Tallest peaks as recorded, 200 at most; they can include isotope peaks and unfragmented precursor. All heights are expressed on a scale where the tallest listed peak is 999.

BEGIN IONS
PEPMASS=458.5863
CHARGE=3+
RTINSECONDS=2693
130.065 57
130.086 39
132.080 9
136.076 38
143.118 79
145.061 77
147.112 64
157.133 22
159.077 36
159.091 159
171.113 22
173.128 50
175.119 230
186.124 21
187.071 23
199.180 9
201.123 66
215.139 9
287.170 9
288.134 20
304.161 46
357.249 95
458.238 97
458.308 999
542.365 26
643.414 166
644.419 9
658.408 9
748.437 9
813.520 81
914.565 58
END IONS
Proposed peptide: SGEWTGITGKPIK
ID confidence: 99%
PTMs: none | Calculated mass: 1372.7351 Da | Bonds covered: 7 of 12 | Neutral mass: 1372.737 Da
Fragment ions: y1-NH3 130.086, internal GI-CO 143.118, b2 145.061, y1 147.112, internal TG 159.077, immonium W 159.091, internal GI 171.113, internal GK 186.124, internal GE 187.071, internal IT 215.139, internal TGK 287.170, internal WT 288.134, y3 357.249, internal WTGI 458.238, y5 542.365, y6 643.414, y6 13C 644.419, y8 813.520, y9 914.565

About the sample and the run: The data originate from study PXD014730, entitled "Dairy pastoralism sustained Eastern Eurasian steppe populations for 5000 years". Sample conditions: organism: Homo sapiens (ancient); material: dental calculus; extract: demineralized, SP3 protein extraction. The sample was digested using trypsin. The experiment used Q Exactive as its mass spectrometer.